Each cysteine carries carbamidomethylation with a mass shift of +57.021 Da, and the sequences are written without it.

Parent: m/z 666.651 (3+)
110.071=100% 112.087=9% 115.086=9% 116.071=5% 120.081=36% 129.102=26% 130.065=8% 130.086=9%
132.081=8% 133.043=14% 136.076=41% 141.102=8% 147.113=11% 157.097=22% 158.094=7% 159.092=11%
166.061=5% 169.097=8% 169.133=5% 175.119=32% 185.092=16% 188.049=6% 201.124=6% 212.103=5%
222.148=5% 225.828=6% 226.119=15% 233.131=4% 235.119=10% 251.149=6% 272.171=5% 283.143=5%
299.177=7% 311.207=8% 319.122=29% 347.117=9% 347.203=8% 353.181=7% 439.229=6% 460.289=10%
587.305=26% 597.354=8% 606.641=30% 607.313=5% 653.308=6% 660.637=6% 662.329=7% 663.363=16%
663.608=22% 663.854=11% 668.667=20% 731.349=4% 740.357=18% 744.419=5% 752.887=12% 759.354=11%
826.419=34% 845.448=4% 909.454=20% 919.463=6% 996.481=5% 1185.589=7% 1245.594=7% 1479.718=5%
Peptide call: CWFYRPNETFHLATR [high]
PTMs: only the fixed ones
Matched intensity: 47%
From protein: Protein polybromo-1 (PBRM1, Q86U86)
Position in protein: 996-1010
Protein's organism: Homo sapiens
Residues the ladder does not order: Y4-R5, P6-T9, A13-T14
Peak labels:
Imm-H	110.07
Imm-R-NH3	112.09
Imm-F	120.08
a1	133.04
Imm-Y	136.08
y1-NH3	158.09
Imm-W	159.09
y1	175.12
internal-PN	212.10
internal-HL	251.15
y5^2	299.18
a2	319.12
b2	347.12
y3	347.20
y4	460.29
y5	597.35
y6	744.42
y12^2	752.89
y13^2	826.42
y14^2	919.46
y10	1185.59

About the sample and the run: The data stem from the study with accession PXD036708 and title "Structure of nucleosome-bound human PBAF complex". Species sampled: Homo sapiens. Recorded for this sample: strain: Expi293F; material: purified recombinant PBAF complex bound to acetylated nucleosome; treatment: DSS cross-linking with ADP-BeF3. Digest: trypsin. The peptide ions were fragmented by HCD; the mass spectrometer was Q Exactive.